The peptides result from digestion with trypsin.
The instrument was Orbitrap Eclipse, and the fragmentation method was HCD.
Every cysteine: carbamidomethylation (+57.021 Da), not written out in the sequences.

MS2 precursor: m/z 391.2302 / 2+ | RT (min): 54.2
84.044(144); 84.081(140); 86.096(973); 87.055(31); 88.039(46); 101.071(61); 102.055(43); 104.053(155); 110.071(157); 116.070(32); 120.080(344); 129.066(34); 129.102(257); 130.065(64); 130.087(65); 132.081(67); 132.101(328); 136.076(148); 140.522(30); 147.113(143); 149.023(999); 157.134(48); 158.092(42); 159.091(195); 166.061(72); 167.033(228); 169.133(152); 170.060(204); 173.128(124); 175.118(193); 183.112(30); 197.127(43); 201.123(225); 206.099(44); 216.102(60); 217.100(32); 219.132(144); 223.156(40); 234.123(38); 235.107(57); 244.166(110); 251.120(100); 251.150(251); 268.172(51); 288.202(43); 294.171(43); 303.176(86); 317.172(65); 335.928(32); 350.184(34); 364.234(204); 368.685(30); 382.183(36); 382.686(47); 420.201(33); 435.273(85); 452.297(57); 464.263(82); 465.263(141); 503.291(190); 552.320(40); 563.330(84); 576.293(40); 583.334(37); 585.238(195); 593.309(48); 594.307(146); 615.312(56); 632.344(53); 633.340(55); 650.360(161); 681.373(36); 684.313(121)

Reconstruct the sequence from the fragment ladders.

The precursor, m/z 391.2302 with charge state 2+, has neutral mass 780.446 Da.

b ladder, starting at 1.007 for a proton, read from the N-terminus:
b2 251.150: +250.143 = a gap consistent with H + L/I
b3 364.234: +113.084 = L/I
b4 435.273: +71.039 = A
b5 563.330: +128.057 = Q
b6 650.360: +87.030 = S
End of the b ladder to MH+ - H2O: 113.08 = L/I

The steps fix [gap 250.143]LAQSL, where a mass stands for residues that they leave open. L stands for leucine or isoleucine, which have the same mass.

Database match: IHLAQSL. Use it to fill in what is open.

250.143 Da is IH, whose residues add up to 250.143.
The peptide's calculated mass is 780.449 Da.

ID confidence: strong, 95%
Labelled peaks: y1 132.101, y2 219.132, b2 251.150, b3 364.234, b4 435.273, b5 563.330, b6 650.360, y2-H2O 201.123, b6-H2O 632.344, b6-NH3 633.340, b6-NH3++ 317.172, a2 223.156, immonium Q-NH3 84.044, immonium L/I 86.096, immonium Q 101.071, immonium H 110.071